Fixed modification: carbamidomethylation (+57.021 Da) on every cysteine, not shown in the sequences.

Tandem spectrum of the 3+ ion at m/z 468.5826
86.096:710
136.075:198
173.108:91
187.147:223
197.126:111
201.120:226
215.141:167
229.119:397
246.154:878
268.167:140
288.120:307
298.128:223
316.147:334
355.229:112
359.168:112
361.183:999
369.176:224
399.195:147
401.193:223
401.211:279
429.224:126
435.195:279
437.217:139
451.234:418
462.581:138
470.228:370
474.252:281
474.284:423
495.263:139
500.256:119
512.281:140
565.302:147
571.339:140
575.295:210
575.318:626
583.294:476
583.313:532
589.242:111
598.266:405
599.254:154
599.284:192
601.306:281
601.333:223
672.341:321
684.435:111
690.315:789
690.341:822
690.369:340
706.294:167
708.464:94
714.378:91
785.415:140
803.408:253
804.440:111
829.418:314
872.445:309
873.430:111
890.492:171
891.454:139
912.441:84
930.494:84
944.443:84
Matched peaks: 246.15 [y2 +AR], 361.18 [y3 +D], 575.32 [y5 +TL], 690.34 [y6 +D], 215.14 [b2 +LT], 401.21 [b4 +AD], 829.42 [b8], 930.49 [b9 +T], 229.12 [y4-NH3++], 672.34 [y6-H2O], 785.42 [y7-H2O], 872.45 [y8-H2O], 873.43 [y8-NH3], 437.22 [y8-NH3++], 197.13 [b2-H2O], 268.17 [b3-H2O], 583.31 [b6-H2O], 187.15 [a2], 462.58 [precursor-H2O+++], 288.12 [internal TAD], 86.10 [imm(L/I)]
Sequence: LTADLSLDTLDAR - 99%
Modifications: none
Share of listed intensity explained: 46%
Cleavages seen: 7 of 12
Precursor neutral mass: 1402.726 Da
Residues the ladder does not order: L1-T2, A3-D4, L5-L7, A12-R13

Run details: Sample organism: Homo sapiens. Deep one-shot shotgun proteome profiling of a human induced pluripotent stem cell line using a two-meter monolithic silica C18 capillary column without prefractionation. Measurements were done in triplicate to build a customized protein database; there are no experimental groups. The sample: strain: induced pluripotent stem cell line 606A1, passage 46; material: cell lysate. Proteins were subjected to digestion with trypsin. Instrument | TripleTOF 5600.